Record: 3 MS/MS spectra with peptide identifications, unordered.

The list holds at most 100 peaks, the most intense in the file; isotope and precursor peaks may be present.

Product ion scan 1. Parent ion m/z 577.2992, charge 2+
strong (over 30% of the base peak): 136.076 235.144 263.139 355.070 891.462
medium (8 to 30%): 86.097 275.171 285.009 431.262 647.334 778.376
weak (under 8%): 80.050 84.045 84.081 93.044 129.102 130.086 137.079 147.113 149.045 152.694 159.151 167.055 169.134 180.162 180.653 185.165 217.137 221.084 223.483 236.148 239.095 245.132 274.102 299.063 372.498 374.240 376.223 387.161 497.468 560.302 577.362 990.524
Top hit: YVLMSEGVGAK [99%]
Molecular formula: C51H84N12O16S
Observed mass: 1152.584 Da
Peak labels: immonium E-H2O = 84.045 | immonium K-NH3 = 84.081 | immonium L/I = 86.097 | y1-H2O = 129.102 | y1-NH3 = 130.086 | immonium Y = 136.076 | immonium Y 13C = 137.079 | y1 = 147.113 | LM-CO internal = 217.137 | a2 = 235.144 | a2 13C = 236.148 | LM internal = 245.132 | b2 = 263.139 | SEG internal = 274.102 | y3 = 275.171 | y4 = 374.240 | b3 = 376.223 | y5 = 431.262 | y6 = 560.302 | y7 = 647.334 | y8 = 778.376 | y9 = 891.462 | y10 = 990.524

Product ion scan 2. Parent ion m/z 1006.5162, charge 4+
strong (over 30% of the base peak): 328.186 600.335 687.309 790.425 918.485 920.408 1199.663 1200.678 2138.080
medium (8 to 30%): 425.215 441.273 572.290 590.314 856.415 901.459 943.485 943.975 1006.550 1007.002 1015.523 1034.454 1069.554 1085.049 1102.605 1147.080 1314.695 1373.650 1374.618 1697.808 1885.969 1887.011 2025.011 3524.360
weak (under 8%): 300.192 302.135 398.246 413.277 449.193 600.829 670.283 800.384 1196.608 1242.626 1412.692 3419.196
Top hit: VDIIYDMKDLDRYDGLVLPGVGNFDPAIQSIEKDAK [90%]
Molecular formula: C180H284N44O58S
Observed mass: 4022.036 Da
Peak labels: a3 = 300.192 | b3 = 328.186 | a4 = 413.277 | PGVGN internal = 425.215 | b4 = 441.273 | y5 = 590.314 | y11²⁺ = 600.335 | y7 = 790.425 | y25³⁺ = 901.459 | y8 = 918.485 | y18²⁺ = 943.485 | b18²⁺ = 1069.554 | y10 = 1102.605 | y11 = 1199.663 | y12 = 1314.695 | b25²⁺ = 1412.692 | y18 = 1885.969 | b17 = 2025.011 | b18 = 2138.080

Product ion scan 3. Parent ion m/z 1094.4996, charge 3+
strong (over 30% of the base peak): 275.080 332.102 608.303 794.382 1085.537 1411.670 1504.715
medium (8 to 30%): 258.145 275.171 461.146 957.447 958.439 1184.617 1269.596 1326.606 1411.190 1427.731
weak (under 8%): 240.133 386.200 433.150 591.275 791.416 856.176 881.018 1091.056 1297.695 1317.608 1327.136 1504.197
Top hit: NC[Carbamidomethyl]GEGLNDDQFNSFEKELVKYWGFEQK [90%]
Molecular formula: C146H209N37O48S
Observed mass: 3280.477 Da
Peak labels: y2-NH3 = 258.145 | b2 = 275.080 | y2 = 275.171 | b3 = 332.102 | y3-H2O = 386.200 | a4 = 433.150 | b4 = 461.146 | y5-NH3 = 591.275 | y5 = 608.303 | y6 = 794.382 | y7 = 957.447 | y8 = 1085.537 | y9 = 1184.617 | y10 = 1297.695 | y21-NH3²⁺ = 1317.608 | y23²⁺ = 1411.190 | y25²⁺ = 1504.197

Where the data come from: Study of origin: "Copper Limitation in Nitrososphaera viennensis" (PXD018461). The sample is from Nitrososphaera viennensis EN76. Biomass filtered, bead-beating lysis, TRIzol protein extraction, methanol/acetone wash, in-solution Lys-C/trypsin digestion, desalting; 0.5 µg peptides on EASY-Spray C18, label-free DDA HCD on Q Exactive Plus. Proteins were subjected to digestion with trypsin. Instrument = Q Exactive Plus. Processing: isotope clusters collapsed and converted to charge 1; other peaks left as measured.